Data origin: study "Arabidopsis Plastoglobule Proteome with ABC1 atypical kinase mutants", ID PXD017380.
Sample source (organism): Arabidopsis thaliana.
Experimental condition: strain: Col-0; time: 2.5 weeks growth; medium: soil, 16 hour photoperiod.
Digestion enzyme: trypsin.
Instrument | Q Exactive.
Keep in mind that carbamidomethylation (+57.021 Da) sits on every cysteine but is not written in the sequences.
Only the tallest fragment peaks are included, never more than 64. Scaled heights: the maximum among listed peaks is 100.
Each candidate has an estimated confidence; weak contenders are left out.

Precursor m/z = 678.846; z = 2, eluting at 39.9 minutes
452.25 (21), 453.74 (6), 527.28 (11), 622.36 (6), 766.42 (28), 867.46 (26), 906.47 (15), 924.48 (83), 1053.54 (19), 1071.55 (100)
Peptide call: DGIFGTSGGIGFTK
Conf.: fairly high, 90%
Lower-ranked matches: none in contention
Mods: none; Calculated mass: 1355.6721 Da; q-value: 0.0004; Peptide ends: one end was not made by the enzyme; Order not shown by the fragments: D1-I3, S7-G8, G9-I10, G11-K14
Ion assignments: 452.25 [y4], 622.36 [y6 +GI], 766.42 [y8 +SG], 867.46 [y9 +T], 924.48 [y10 +G], 1071.55 [y11 +F], 906.47 [y10-H2O], 453.74 [y10-H2O++], 1053.54 [y11-H2O], 527.28 [y11-H2O++]